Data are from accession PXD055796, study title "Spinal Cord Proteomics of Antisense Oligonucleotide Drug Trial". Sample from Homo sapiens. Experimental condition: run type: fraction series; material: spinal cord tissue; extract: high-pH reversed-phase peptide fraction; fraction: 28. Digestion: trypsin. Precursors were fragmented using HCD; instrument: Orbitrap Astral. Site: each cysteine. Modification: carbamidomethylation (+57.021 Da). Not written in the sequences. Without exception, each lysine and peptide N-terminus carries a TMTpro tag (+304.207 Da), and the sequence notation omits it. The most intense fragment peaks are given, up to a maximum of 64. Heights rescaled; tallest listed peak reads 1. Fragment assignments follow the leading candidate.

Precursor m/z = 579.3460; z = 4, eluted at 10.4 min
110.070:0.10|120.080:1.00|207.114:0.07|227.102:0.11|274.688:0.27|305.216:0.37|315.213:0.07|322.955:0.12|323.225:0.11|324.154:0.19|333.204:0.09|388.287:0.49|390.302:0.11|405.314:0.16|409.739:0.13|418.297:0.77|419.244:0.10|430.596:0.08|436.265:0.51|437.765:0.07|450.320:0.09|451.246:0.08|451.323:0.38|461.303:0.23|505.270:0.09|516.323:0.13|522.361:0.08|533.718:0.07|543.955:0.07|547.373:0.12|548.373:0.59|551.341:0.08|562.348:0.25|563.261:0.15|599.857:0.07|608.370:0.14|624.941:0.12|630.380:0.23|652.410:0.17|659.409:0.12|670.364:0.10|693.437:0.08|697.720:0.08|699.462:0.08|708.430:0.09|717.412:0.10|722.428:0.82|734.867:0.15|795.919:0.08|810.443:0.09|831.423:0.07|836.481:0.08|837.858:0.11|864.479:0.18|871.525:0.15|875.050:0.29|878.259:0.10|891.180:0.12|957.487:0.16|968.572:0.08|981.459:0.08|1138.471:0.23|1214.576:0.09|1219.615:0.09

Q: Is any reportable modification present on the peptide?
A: No, none to report.

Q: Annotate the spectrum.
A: 120.080 is immonium F | 227.102 is int PE | 274.688 is y2++ | 305.216 is cleaved tag | 324.154 is int PPE | 390.302 is a1 | 418.297 is b1 | 436.265 is y5++ | 451.323 is y1 | 548.373 is y2 | 630.380 is b3 | 652.410 is y6++ | 659.409 is y3-H2O | 717.412 is b4 | 722.428 is b7++ | 836.481 is a5 | 864.479 is b5 | 871.525 is y5

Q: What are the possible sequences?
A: LPDSFFKPPEPK
Estimated confidence: 99%
Next best: none in contention

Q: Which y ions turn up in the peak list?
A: y1, y2, y5 and y6.